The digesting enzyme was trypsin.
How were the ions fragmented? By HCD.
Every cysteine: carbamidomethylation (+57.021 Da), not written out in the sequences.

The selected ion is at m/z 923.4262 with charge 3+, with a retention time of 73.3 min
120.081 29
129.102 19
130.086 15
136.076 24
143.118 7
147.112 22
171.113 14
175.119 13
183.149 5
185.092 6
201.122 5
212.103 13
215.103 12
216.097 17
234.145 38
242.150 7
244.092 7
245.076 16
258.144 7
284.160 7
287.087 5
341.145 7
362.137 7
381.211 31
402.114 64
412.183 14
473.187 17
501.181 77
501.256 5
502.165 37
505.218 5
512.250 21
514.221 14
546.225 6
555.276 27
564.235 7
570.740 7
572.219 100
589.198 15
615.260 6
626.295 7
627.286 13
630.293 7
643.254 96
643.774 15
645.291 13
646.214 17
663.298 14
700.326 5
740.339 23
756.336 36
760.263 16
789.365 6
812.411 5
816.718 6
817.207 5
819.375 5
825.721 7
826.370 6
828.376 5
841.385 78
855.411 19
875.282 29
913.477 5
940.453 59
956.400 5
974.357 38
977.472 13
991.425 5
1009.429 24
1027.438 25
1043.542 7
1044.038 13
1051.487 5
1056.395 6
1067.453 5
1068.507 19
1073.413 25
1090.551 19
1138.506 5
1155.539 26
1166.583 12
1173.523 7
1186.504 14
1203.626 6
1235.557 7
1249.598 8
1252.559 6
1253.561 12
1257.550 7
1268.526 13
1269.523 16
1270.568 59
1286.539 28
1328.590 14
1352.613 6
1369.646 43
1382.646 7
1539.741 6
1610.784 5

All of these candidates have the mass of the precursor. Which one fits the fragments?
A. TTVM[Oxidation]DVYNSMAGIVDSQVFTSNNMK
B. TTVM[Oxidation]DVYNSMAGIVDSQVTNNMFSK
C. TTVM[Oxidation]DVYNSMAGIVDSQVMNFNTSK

Answer: B
Per candidate, the matched b and y ions number 14 for A, 19 for B and 15 for C.

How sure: near certain
Fragment assignments: y1 +K = 147.112 | y2 +S = 234.145 | y3 +F = 381.211 | y4 +M = 512.250 | y5 +N = 626.295 | y6 +N = 740.339 | y7 +T = 841.385 | y8 +V = 940.453 | y9 +Q = 1068.507 | y10 +S = 1155.539 | y11 +D = 1270.568 | y12 +V = 1369.646 | y14 +GI = 1539.741 | y15 +A = 1610.784 | b5 = 564.235 | b6 +V = 663.298 | b7 +Y = 826.370 | b9 +NS = 1027.438 | b12 +MAG = 1286.539 | y1-18 = 129.102 | y1-17 = 130.086 | y9-17 = 1051.487 | y10-17 = 1138.506 | y11-18 = 1252.559 | y11-17 = 1253.561 | y12-17 = 1352.613 | b2-18 = 185.092 | b3-18 = 284.160 | b5-18 = 546.225 | b6-18 = 645.291 | b9-18 = 1009.429 | b12-18 = 1268.526 | b12-17 = 1269.523 | internal-GI-28 = 143.118 | internal-GI = 171.113 | internal-TV = 201.122 | internal-DV = 215.103 | internal-SQ = 216.097 | internal-AGI = 242.150 | internal-VM[Oxidation]D = 362.137 | immonium F = 120.081 | immonium Y = 136.076